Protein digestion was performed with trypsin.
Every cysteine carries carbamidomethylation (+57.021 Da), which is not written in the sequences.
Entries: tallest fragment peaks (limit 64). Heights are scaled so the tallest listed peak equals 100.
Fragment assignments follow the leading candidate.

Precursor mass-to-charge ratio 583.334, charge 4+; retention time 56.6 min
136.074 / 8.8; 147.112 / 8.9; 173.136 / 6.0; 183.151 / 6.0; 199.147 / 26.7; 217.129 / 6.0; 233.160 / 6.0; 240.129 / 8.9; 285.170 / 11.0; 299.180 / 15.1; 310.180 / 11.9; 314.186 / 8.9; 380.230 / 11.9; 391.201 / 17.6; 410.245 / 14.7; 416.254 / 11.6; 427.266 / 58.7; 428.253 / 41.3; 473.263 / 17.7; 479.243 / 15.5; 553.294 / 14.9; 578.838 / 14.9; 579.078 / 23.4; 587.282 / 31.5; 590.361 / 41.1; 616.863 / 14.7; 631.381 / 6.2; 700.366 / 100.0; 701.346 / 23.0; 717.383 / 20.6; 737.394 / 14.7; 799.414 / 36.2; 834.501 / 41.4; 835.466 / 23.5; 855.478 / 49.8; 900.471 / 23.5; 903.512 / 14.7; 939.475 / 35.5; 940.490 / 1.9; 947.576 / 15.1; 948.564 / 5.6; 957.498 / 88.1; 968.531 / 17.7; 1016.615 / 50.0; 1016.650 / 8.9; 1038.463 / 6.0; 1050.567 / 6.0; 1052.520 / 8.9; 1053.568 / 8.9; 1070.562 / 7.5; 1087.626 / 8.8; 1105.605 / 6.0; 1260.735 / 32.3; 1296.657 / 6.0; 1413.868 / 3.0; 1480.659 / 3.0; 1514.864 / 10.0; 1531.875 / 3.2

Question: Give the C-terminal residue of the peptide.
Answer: K = lysine.

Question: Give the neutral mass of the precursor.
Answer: 2329.307 Da [(m/z − 1.00728) × 4].

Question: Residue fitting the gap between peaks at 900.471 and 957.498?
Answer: The observed gap, 57.027, agrees with the residue mass of glycine (G), 57.021.

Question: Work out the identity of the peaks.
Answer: imm Y = 136.074 | y1 = 147.112 | b2-NH3 = 240.129 | y2 = 310.180 | b3 = 314.186 | internal PGPK = 380.230 | b4-NH3 = 410.245 | b4 = 427.266 | internal TVLN = 428.253 | y8 2+ = 479.243 | precursor-H2O 4+ = 578.838 | precursor-NH3 4+ = 579.078 | y4 = 587.282 | internal PGPKPL = 590.361 | y5 = 700.366 | y6 = 799.414 | y7 = 900.471 | b9 = 903.512 | y8-H2O = 939.475 | y8-NH3 = 940.490 | y8 = 957.498 | b10 = 1016.615 | y9-NH3 = 1053.568 | y9 = 1070.562 | b12 = 1260.735 | y11-H2O = 1296.657 | b14-NH3 = 1413.868 | b15-NH3 = 1514.864 | b15 = 1531.875

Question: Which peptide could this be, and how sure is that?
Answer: KQGIPGPKPLPFLGTVLNYYK [confident]

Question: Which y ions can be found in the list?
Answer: y1, y2, y4, y5, y6, y7, y8 and y9.